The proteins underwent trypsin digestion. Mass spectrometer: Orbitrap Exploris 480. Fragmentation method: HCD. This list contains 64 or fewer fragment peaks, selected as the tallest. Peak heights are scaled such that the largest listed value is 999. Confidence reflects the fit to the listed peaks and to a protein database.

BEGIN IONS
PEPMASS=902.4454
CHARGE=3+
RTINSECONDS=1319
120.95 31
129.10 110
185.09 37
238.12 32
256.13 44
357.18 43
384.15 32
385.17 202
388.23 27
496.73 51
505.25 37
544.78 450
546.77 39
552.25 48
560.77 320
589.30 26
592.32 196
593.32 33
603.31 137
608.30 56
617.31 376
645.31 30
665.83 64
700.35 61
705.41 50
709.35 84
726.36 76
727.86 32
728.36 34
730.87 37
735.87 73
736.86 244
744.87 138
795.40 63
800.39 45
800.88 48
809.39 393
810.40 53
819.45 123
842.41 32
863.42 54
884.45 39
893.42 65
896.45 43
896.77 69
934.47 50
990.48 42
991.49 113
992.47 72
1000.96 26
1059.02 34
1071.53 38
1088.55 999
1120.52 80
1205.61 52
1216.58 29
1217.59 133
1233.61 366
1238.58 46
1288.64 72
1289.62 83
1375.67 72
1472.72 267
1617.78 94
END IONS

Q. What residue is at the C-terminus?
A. R = arginine.

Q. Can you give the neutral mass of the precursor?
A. First m/z − 1.00728, then × 3: 2704.314 Da.

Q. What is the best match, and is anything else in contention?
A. KTVEMHHEQLPSAEPGDNIGFNVR - 99%

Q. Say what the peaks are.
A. 1088.55 = y(10); 544.78 = y(10)²⁺; 809.39 = b(14)²⁺; 617.31 = b(10)²⁺; 1233.61 = b(10); 560.77 = b(9)²⁺; 1472.72 = y(14); 736.86 = y(14)²⁺; 385.17 = internal-PSAE; 592.32 = y(5); 744.87 = b(13)²⁺; 1217.59 = y(11); 819.45 = y(7); 991.49 = y(9); 1617.78 = b(14); 709.35 = b(12)²⁺; 1120.52 = b(9); 726.36 = b(6); 735.87 = b(13)-H2O²⁺; 1288.64 = y(12); 992.47 = b(8); 1375.67 = y(13); 896.77 = parent-NH3³⁺; 665.83 = b(11)²⁺; 700.35 = b(12)-H2O²⁺; 608.30 = b(10)-H2O²⁺; 863.42 = b(7); 1205.61 = a(10); 496.73 = b(8)²⁺; 934.47 = y(8); 705.41 = y(6); 552.25 = b(9)-NH3²⁺; 800.88 = b(14)-NH3²⁺; 1238.58 = y(22)²⁺; 800.39 = b(14)-H2O²⁺; 256.13 = internal-PSA; 896.45 = parent-H2O³⁺; 990.48 = y(18)²⁺; 1071.53 = y(10)-NH3; 185.09 = internal-PS; 1059.02 = y(19)²⁺; 728.36 = y(14)-H2O²⁺ M+1; 238.12 = internal-PSA-H2O; 384.15 = internal-PGDN; 727.86 = y(14)-H2O²⁺; 1216.58 = b(22)²⁺; 388.23 = y(3); 589.30 = b(5); 1000.96 = b(18)²⁺

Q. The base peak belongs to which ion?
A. You are looking at y(10) at m/z 1088.55, which corresponds to the last 10 residues (PGDNIGFNVR), charge 1+.